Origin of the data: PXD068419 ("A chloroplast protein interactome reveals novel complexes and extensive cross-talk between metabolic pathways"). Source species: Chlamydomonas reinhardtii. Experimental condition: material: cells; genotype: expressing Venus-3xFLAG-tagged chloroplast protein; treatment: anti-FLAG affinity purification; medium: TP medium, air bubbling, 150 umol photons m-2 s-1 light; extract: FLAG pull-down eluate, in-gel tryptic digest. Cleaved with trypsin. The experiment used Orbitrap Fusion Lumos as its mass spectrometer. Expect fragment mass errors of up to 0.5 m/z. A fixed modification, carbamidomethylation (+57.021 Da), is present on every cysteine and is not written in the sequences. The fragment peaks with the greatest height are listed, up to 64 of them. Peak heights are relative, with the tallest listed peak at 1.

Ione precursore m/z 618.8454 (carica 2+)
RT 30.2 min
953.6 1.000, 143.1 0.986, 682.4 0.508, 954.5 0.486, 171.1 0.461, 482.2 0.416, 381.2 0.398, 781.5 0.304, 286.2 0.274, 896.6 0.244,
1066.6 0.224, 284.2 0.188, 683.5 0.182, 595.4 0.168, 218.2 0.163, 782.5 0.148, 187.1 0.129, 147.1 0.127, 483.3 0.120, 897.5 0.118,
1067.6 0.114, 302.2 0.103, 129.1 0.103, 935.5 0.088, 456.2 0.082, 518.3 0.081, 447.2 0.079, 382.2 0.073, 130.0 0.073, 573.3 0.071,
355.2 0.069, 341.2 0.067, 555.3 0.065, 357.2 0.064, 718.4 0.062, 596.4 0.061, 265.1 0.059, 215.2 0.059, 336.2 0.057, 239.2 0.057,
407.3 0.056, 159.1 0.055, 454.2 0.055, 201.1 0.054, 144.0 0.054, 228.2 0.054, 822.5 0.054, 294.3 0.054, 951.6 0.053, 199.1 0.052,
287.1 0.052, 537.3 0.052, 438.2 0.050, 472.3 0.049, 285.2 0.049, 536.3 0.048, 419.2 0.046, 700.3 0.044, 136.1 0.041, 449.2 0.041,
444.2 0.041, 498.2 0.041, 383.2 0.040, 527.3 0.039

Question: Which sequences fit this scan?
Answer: GLLGDVSLTYAK [near certain, 99%]

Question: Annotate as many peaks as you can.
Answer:
953.6,y9
143.1,a2
682.4,y6
954.5,y9+i
171.1,b2
482.2,y4
381.2,y3
781.5,y7
896.6,y8
1066.6,y10
284.2,b3
683.5,y6+i
595.4,y5
218.2,y2
782.5,y7+i
147.1,y1
483.3,y4+i
897.5,y8+i
1067.6,y10+i
129.1,y1-H2O
935.5,y9-H2O
456.2,b5
382.2,y3+i
341.2,b4
555.3,b6
596.4,y5+i
201.1,y2-NH3
537.3,b6-H2O
438.2,b5-H2O
136.1,imm. Y
527.3,a6

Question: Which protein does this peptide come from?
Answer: VOC domain-containing protein (CHLRE_09g400293v5, A0A2K3DEY0), residues 199 to 210.

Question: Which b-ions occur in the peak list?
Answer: b2, b3, b4, b5 and b6.

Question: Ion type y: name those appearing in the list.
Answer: y1, y2, y3, y4, y5, y6, y7, y8, y9 and y10.

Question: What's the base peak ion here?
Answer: Peak m/z 953.6 -> y9: the last 9 residues (GDVSLTYAK), charge 1+.